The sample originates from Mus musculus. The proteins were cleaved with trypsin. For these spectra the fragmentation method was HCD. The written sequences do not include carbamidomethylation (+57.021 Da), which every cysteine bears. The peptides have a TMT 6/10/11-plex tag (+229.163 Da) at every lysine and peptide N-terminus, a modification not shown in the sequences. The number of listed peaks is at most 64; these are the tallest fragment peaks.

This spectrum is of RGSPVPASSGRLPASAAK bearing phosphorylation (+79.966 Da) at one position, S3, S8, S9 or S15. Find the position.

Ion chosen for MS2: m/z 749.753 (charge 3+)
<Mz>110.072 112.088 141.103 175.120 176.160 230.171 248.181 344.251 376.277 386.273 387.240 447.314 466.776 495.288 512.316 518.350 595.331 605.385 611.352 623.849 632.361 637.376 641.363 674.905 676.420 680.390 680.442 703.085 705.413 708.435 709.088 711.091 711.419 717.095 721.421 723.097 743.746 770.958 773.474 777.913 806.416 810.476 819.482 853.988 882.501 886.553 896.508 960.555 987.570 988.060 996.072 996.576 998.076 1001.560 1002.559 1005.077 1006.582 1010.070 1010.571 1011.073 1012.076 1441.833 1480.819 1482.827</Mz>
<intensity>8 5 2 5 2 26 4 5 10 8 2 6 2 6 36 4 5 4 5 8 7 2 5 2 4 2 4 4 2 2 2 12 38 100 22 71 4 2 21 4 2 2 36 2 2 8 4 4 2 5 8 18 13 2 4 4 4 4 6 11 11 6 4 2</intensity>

Site assignment: S3 (RGS(ph)PVPASSGRLPASAAK). The evidence from y13^2 at 721.421, y15^2 at 819.482 and y13 at 1441.833 fits S3 and not S8. Agreement with y13^2 at 721.421, y15^2 at 819.482 and y13 at 1441.833 is found for S3 but not for S9. y13^2 at 721.421, y6 at 773.474 and y15^2 at 819.482 will fit S3 but will not fit S15.

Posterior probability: 99%
Fragment ions: 717.095 is prec-H3PO4^3, 512.316 is b3-H3PO4, 819.482 is y15^2, 230.171 is intact tag, 721.421 is y13^2, 773.474 is y6, 376.277 is y1, 386.273 is b1, 886.553 is y7, 632.361 is b11-H3PO4^2, 447.314 is y2, 1441.833 is y13, 112.088 is immonium R-NH3, 777.913 is b13-NH3^2, 605.385 is y4, 676.420 is y5, 518.350 is y3, 743.746 is prec-H2O^3, 770.958 is y14^2, 882.501 is y17-H3PO4^2, 708.435 is b5-H3PO4, 810.476 is y15-H2O^2, 853.988 is y16-H3PO4^2, 387.240 is y6^2, 637.376 is y11^2, 806.416 is b5